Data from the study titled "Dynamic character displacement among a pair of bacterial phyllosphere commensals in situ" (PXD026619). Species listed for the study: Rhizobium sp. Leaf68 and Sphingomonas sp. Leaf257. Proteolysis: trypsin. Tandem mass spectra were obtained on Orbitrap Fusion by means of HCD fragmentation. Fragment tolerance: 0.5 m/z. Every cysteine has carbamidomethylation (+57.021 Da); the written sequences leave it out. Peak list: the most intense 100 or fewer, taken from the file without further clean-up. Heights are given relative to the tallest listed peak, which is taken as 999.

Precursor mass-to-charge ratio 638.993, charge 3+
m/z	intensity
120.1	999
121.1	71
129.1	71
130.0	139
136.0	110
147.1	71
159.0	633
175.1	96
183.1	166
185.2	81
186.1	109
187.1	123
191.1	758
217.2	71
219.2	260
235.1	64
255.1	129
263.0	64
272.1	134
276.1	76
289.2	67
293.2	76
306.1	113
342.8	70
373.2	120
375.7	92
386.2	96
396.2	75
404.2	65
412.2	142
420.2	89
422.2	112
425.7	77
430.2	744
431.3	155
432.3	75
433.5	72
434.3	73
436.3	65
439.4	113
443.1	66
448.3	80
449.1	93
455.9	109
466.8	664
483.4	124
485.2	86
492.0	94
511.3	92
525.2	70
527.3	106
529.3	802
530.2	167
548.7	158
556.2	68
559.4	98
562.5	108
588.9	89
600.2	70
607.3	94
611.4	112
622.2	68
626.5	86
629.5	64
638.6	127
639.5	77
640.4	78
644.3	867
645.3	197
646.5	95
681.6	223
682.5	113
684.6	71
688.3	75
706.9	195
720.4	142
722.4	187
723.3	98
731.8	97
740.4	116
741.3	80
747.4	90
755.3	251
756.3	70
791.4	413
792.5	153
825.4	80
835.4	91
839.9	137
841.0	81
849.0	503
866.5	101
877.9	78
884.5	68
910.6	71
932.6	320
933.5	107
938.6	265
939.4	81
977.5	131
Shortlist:
1) AFGQVHQGLWFDVGTPR - 99%
Mods: none
Chemical formula: C89H127N25O23
Theoretical neutral mass: 1913.9537 Da
Backbone bonds with an ion: 13 of 16
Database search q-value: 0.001
Observed mass: 1913.957 Da
Order taken from the database: A1-F2, H6-G8
Assigned peaks: 120.1 immonium F, 644.3 y6, 529.3 y5, 191.1 a2, 430.2 y4, 159.0 immonium W, 849.0 y15^2, 791.4 y7, 938.6 b9, 219.2 b2, 645.3 y6 M+1, 706.9 y12^2, 530.2 y5 M+1, 431.3 y4 M+1, 792.5 y7 M+1, 272.1 y2, 977.5 y8, 187.1 y3^2, 373.2 y3, 740.4 a7, 386.2 b4-18, 175.1 y1, 511.3 y5-18, 939.4 b9 M+1, 825.4 b8, 276.1 b3, 396.2 y7^2, 404.2 b4